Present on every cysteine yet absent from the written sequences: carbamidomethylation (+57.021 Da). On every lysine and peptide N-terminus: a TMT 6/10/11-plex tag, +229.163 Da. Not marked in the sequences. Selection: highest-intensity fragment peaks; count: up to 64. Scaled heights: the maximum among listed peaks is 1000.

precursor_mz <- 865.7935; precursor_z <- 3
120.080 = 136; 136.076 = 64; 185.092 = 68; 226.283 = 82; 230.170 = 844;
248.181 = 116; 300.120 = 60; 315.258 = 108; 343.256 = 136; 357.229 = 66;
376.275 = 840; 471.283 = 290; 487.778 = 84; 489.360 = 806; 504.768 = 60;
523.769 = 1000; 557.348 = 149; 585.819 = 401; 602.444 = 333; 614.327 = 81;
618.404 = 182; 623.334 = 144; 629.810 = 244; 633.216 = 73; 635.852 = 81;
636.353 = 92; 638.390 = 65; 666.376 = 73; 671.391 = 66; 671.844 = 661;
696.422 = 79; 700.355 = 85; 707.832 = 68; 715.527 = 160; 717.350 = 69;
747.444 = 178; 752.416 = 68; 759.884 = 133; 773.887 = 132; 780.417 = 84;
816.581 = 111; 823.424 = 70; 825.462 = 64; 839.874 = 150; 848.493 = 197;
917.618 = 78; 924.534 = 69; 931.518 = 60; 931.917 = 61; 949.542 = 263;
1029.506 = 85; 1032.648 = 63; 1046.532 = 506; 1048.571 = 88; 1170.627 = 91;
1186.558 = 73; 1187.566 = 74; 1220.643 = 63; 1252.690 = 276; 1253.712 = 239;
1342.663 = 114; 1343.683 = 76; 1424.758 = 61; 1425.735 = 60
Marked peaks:
- 376.275: y1
- 489.360: y2
- 602.444: y3
- 715.527: y4
- 816.581: y5
- 917.618: y6
- 1032.648: y7
- 1046.532: b7
- 523.769: b7^2
- 629.810: b9^2
- 839.874: b13^2
- 1029.506: b7-NH3
- 707.832: b11-H2O^2
- 931.917: b15-H2O^2
- 300.120: internal-PDS
- 633.216: internal-PDSSMD
- 230.170: whole tag
Sequence: ERSESLDPDSSMDTTLILK
Conf.: 0.99
Modified residues: only the fixed ones; Protein match: Centrosomal protein of 170 kDa (CEP170, Q5SW79); Residues: 877-895; Organism: Homo sapiens
Probable second peptide in the scan: IVDRIDNDGDGFVTTEELK, 3+, precursor 865.46. Ions: b3 557.348, y3 618.404, y4 747.444, y5 848.493, y6 949.542, b8 1170.627, y9 1252.690

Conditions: Sample origin: Homo sapiens. Sample details: strain: SaOS-2; material: osteosarcoma cells; tmt mix: MST4 overexpression and empty vector control, three replicates each. The proteins were cleaved with trypsin. Setup: Orbitrap Fusion, HCD.